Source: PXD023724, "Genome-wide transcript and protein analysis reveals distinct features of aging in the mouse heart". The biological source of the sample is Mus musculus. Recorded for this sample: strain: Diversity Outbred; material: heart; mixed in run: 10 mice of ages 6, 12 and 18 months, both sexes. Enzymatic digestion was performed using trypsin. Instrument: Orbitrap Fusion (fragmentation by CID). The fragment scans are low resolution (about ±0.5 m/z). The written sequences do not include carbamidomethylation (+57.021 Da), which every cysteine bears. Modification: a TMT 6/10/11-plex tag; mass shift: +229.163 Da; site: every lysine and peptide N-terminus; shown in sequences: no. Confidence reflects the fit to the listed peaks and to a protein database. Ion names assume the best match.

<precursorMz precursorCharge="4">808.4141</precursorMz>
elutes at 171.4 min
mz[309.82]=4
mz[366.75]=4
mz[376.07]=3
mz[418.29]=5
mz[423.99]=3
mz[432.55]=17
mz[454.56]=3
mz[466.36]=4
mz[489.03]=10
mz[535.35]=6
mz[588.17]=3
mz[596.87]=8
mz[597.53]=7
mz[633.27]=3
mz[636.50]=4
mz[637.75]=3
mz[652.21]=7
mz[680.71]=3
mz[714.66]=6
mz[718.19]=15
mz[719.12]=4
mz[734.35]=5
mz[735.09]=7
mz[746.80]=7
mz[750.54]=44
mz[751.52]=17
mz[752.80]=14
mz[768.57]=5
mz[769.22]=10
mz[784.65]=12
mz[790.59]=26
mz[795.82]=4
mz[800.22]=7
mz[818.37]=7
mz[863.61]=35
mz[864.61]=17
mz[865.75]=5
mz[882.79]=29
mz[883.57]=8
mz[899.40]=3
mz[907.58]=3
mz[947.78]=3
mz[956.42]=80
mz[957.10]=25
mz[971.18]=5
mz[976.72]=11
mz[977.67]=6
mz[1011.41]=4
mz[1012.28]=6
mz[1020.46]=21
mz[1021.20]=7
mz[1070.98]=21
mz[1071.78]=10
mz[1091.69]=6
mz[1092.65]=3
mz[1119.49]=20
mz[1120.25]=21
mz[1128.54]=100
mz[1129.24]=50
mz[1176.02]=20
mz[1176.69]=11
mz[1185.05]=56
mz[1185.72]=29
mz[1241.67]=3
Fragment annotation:
907.58 y6
718.19 y11 2+
768.57 y12 2+
882.79 y14 2+
956.42 y15 2+
1020.46 y16 2+
1070.98 y17 2+
1128.54 y18 2+
752.80 y18 3+
1185.05 y19 2+
535.35 b3
636.50 b4
750.54 b5
863.61 b6
432.55 b6 2+
976.72 b7
489.03 b7 2+
1091.69 b8
1119.49 y18-H2O 2+ or y18-NH3 2+
751.52 b5 13C
864.61 b6 13C
977.67 b7 13C
1092.65 b8 13C
Putative peptide: ASFTNIIDTQFEVTGLLEDHRYEFR 99%
Modified residues: only the fixed ones | Elemental formula: C143[13C]4H221N36[15N]O45 | Precursor mass error: +0.8 ppm | Matched intensity: 60% | Backbone bonds with an ion: 12 of 24 | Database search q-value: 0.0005 | Species: Mus musculus | Measured neutral mass: 3229.627 Da | Order taken from the database: A1-F3, E12-V13, G15-D19, H20-R25